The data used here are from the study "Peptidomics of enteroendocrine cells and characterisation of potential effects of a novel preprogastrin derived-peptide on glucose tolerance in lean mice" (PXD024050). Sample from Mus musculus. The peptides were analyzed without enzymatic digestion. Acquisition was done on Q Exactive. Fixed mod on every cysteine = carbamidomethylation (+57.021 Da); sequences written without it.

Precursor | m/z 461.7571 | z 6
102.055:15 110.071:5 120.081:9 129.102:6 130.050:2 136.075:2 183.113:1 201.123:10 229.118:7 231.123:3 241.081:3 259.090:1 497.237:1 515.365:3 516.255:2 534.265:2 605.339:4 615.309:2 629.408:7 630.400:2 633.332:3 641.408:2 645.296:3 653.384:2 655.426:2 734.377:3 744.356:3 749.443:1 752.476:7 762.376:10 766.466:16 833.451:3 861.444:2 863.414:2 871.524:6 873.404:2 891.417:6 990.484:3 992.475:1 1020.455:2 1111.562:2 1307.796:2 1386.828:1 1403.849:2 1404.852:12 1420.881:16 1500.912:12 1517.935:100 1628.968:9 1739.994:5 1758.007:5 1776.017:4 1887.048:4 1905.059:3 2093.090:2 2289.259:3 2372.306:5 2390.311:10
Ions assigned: y4 at 515.365 | y5 +N at 629.408 | y6 +H at 766.466 | y12 at 1420.881 | y13 +P at 1517.935 | y15 +EE at 1776.017 | y16 +E at 1905.059 | y19 +REV at 2289.259 | y20 +T at 2390.311 | b2 +VE at 229.118 | b5 +FTR at 633.332 | b6 +E at 762.376 | b7 +V at 861.444 | b8 +E at 990.484 | y6-17 at 749.443 | y12-17 at 1403.849 | y13-17 at 1500.912 | y14-18 at 1628.968 | y15-18 at 1758.007 | y16-18 at 1887.048 | y20-18 at 2372.306 | a2 at 201.123 | a5 at 605.339 | a6 at 734.377 | a7 at 833.451 | internal EE-18 at 241.081 | internal EE at 259.090 | internal EFTR at 534.265 | immonium E at 102.055 | immonium H at 110.071 | immonium F at 120.081
Candidates:
  VEFTREVEEEPGLRSLKHNKRVL | almost certain
Calculated monoisotopic mass: 2764.4984 Da; Share of listed intensity explained: 78%; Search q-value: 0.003; Protein match: Hypoxia up-regulated protein 1 (Hyou1, Q9JKR6); Precursor neutral mass: 2764.499 Da